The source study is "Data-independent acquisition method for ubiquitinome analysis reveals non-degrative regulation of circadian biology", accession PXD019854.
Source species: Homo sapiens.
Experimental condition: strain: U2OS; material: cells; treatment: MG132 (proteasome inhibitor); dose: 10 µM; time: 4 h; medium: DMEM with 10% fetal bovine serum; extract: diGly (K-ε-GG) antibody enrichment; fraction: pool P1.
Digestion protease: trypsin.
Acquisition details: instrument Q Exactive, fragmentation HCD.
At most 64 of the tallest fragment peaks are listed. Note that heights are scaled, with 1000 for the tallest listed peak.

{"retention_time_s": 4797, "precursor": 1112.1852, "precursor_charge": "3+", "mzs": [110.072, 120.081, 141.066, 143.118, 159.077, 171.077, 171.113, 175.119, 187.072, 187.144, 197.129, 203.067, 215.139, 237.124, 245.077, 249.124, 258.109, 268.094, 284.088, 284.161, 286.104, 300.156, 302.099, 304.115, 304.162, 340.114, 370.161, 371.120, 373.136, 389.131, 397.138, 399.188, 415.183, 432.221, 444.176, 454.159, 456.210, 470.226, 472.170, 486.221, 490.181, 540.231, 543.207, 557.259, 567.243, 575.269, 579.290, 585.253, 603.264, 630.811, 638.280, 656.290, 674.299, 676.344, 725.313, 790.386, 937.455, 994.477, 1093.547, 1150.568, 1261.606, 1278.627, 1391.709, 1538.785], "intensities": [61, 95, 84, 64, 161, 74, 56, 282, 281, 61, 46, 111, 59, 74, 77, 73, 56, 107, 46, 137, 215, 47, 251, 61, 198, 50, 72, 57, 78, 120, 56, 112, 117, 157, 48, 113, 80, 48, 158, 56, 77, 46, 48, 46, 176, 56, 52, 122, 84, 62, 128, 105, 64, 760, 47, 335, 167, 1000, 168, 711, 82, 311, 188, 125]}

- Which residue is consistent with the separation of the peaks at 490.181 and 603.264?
  A difference of 113.083 is observed; it matches leucine or isoleucine (L/I), residue mass 113.084.

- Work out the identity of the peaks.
  175.119 is y1 | 304.162 is y2 | 432.221 is y3 | 579.290 is y4 | 676.344 is y5 | 790.386 is y6 | 937.455 is y7 | 994.477 is y8 | 1093.547 is y9 | 1150.568 is y10 | 1278.627 is y11 | 1391.709 is y12 | 1538.785 is y13 | 187.072 is b2 | 302.099 is b3 | 389.131 is b4 | 490.181 is b5 | 603.264 is b6 | 674.299 is b7 | 1261.606 is y11-NH3 | 630.811 is y11-H2O^2+ | 284.088 is b3-H2O | 371.120 is b4-H2O | 472.170 is b5-H2O | 585.253 is b6-H2O | 656.290 is b7-H2O | 159.077 is a2 | 575.269 is a6 | 187.144 is internal TL-CO | 197.129 is internal TL-H2O | 203.067 is internal DS | 215.139 is internal TL | 245.077 is internal ED | 258.109 is internal QE | 286.104 is internal DST-H2O | 304.115 is internal DST | 120.081 is F immonium

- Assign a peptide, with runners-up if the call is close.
  1. GEDSTLASSM[+15.9949]GEATNSK[+114.0429]FLQGVGFNPFQER	high, 99%

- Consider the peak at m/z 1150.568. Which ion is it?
  The peak at m/z 1150.568 is the ion y10, which here means the last 10 residues (GVGFNPFQER), charge 1+.

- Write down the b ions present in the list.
  b2, b3, b4, b5, b6 and b7.

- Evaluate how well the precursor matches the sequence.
  From the calculated m/z, 1112.1809, an error of +3.9 ppm follows.